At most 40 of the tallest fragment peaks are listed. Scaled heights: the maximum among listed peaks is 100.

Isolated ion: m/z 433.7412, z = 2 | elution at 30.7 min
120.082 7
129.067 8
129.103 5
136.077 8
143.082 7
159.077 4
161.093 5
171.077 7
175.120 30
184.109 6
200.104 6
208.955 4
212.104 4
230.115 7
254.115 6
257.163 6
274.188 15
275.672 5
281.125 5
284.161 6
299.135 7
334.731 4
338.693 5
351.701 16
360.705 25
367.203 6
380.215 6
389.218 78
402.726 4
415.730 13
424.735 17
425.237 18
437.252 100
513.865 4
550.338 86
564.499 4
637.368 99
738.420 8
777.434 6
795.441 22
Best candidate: AGTSLYVR, confident, 99%
PTMs: none; Elemental formula: C38H63N11O12; Matched intensity: 81%; Protein: Branched-chain-amino-acid aminotransferase, mitochondrial (BCAT2, O15382); Location: 163-170; Species: Homo sapiens; Measured neutral mass: 865.468 Da; Order taken from the database: none
Interpreted peaks:
y3: 437.252
y5: 637.368
y4: 550.338
y7-H2O++: 389.218
y1: 175.120
y6-H2O++: 360.705
y7: 795.441
p-H2O++ isotope: 425.237
p-H2O++: 424.735
y2: 274.188
b2: 129.067
Imm-Y: 136.077
y6: 738.420
b4-H2O: 299.135
b3: 230.115
y2-NH3: 257.163
y7-H2O: 777.434
y4++: 275.672
b3-H2O: 212.104
internal GT: 159.077

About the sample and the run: In terms of species, the sample is from Homo sapiens. How were the ions fragmented? By HCD.